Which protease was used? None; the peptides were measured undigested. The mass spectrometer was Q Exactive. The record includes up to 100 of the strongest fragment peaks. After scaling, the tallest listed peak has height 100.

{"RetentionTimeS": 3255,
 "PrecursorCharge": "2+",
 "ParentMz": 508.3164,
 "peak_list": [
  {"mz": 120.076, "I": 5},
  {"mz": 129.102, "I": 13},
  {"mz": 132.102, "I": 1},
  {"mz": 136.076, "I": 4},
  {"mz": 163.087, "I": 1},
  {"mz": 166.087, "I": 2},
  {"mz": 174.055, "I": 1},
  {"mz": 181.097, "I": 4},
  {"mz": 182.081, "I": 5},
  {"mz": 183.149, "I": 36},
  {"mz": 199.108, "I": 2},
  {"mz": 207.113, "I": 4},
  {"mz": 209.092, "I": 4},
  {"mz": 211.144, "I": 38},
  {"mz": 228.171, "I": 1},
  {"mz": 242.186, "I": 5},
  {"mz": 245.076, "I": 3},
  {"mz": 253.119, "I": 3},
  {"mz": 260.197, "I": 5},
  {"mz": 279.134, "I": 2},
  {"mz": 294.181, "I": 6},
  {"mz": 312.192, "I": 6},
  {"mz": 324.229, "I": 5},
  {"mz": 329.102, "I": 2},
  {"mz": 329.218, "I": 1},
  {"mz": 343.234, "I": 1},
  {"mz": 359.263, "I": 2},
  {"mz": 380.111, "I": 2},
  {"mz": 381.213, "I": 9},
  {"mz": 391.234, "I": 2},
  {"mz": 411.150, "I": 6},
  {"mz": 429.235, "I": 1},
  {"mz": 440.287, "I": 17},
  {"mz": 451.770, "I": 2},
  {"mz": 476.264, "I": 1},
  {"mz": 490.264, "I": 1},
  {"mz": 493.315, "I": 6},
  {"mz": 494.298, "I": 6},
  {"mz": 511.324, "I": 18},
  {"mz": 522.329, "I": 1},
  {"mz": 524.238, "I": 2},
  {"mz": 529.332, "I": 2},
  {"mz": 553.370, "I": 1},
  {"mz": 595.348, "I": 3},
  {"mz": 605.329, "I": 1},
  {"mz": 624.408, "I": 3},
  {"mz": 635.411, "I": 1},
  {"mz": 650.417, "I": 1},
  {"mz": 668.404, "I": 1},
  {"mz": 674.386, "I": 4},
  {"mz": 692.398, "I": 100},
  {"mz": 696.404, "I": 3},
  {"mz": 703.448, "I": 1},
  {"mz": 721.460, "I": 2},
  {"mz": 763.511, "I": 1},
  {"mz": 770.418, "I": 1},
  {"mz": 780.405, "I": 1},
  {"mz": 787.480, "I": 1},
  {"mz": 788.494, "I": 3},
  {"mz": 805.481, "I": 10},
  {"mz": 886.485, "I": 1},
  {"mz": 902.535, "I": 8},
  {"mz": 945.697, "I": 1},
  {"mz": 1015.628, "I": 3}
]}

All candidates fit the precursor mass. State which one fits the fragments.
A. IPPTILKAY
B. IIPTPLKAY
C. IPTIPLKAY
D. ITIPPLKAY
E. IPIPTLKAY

Pick E, IPIPTLKAY. Compare the matched b and y ions: 11 for A, 11 for B, 12 for C, 9 for D and 14 for E.

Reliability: firm
Fragment ions: y6 (692.398); b2 (211.144); a2 (183.149); PTLKA internal (511.324); PTLK internal (440.287); y7 (805.481); y3 (381.213); y8 (902.535); IPT internal (312.192); IPT-H2O internal (294.181); y4 (494.298); b3 (324.229); LK internal (242.186); y1 (182.081); y6-H2O (674.386); imm. Y (136.076); PT-H2O internal (181.097); y5 (595.348); y2 (253.119); y8++ (451.770); PT internal (199.108); b5 (522.329); TLK internal (343.234); b7 (763.511); b6 (635.411)